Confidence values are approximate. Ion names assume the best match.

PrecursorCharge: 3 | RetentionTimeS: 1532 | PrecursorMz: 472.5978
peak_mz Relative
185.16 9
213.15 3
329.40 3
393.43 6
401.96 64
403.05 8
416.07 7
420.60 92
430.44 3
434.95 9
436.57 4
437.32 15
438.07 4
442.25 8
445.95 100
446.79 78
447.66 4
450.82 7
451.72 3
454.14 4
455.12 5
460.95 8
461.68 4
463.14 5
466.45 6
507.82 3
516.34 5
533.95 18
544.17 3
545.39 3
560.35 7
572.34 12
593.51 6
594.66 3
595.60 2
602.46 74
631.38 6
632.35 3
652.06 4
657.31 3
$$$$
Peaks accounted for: {"y4": 516.34, "y5 +D": 631.38, "y9++": 533.95, "y10++ +H": 602.46, "y10+++": 401.96, "y11++ +V": 652.06, "y11+++": 434.95, "b2 +LV": 213.15, "b5 +HGH": 544.17, "b6 +I": 657.31, "b6++": 329.40, "b7++ +Q": 393.43, "b8++ +D": 450.82, "a2": 185.16, "y5 13C": 632.35}
Ranking: {"LVHGHIQDLIDR": "almost certain"}
Modified residues: none
Molecular formula: C62H102N20O18
Theoretical neutral mass: 1414.7681 Da
Precursor error: +2.5 ppm
Residues whose order the peaks leave open: G4-H5, L9-R12

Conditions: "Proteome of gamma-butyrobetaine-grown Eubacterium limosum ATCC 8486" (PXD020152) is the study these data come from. Sample source (organism): Eubacterium limosum. Proteome of Eubacterium limosum grown on gamma-butyrobetaine to identify enzymes for its demethylation. Four biological replicate cultures were analyzed; comparison to lactate-grown cells comes from earlier datasets. Proteins were cut into peptides with trypsin. Mass spectrometer used: Orbitrap Fusion. MS2 resolution: low (0.5 m/z tolerance).